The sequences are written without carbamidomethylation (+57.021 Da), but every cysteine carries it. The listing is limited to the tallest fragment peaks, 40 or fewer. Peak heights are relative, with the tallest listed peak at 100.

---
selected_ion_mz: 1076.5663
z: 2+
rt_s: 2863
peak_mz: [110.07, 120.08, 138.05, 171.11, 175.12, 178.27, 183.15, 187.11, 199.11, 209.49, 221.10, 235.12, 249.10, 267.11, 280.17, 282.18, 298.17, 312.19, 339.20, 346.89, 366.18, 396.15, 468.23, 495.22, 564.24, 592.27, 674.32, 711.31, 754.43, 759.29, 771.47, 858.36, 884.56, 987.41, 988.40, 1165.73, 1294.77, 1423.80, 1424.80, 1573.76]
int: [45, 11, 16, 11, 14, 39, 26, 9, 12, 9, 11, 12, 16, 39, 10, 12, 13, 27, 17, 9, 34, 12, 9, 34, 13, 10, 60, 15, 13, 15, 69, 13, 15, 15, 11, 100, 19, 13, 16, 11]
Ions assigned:
m/z 175.12: y1
m/z 771.47: y7
m/z 884.56: y8
m/z 1165.73: y11
m/z 1294.77: y12
m/z 1423.80: y13
m/z 366.18: b3
m/z 495.22: b4
m/z 858.36: b7
m/z 987.41: b8
m/z 564.24: b5-H2O
m/z 711.31: b6-H2O
m/z 187.11: int SV
m/z 249.10: int EH-H2O
m/z 267.11: int EH
m/z 280.17: int PVT-H2O
m/z 298.17: int PVT
m/z 396.15: int EHE
m/z 110.07: Imm-H
m/z 120.08: Imm-F
m/z 1424.80: y13 isotope
Best match: VEHESFEEPALIPVTLSVR
Chance of being right: 90%
Other candidates: n/a
PTMs: none
Formula: C97H154N24O31
Precursor mass error: -1.5 ppm
Share of listed intensity explained: 61%
Organism: Homo sapiens
Residues the ladder does not order: V1-H3, S5-F6, P9-L11, P13-V18

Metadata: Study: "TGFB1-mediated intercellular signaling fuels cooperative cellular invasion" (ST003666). The sample was taken from Homo sapiens. The digesting enzyme was trypsin. MS/MS on Thermo Orbitrap Fusion Lumos Tribrid, fragmentation by HCD.